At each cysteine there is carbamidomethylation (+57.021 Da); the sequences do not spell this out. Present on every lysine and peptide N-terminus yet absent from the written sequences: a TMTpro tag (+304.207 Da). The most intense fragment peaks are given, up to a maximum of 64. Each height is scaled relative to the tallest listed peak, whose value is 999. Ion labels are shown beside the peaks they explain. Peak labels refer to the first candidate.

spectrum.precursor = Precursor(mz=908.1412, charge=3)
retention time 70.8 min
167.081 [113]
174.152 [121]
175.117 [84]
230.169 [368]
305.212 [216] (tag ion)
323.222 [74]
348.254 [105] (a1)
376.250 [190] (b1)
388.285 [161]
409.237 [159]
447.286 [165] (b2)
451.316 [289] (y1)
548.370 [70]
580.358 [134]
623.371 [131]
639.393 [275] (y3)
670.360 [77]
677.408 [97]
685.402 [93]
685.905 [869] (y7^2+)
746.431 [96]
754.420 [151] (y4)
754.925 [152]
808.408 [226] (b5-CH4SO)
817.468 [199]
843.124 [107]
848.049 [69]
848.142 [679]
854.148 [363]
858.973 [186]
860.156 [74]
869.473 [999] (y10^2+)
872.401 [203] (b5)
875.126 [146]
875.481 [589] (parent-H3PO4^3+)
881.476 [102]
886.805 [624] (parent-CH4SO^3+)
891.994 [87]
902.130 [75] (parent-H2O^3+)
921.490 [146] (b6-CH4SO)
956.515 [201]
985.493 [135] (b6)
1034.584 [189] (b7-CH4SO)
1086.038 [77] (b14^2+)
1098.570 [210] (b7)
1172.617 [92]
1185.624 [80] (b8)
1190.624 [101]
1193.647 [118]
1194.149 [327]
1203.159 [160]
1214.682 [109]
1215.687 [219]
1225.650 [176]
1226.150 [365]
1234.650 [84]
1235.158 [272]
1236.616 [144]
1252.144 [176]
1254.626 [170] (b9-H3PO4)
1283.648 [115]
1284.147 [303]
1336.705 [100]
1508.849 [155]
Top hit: AAM(ox)YDIISS(ph)PSKDSTK (confidence 0.90); or AAM(ox)YDIIS(ph)SPSKDSTK (confidence 0.10)
The doubt is over which residue is modified.
Theoretical neutral mass: 2721.4118 Da | Mass error: -3.7 ppm | Intensity explained: 46% | Order not shown by the fragments: M3-D5, P10-K12

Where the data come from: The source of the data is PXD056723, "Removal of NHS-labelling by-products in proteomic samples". Species listed for the study: Homo sapiens and Bos taurus. Conditions of this sample: strain: Expi293; material: cell line tryptic peptides; treatment: pooled quench conditions; extract: phosphopeptide enriched (Zr IMAC); pooled channels: Tris, hydroxylamine, methylamine quench. The peptides come from proteins digested with trypsin. The fragmentation method was HCD, and the measurements were made on Orbitrap Ascend.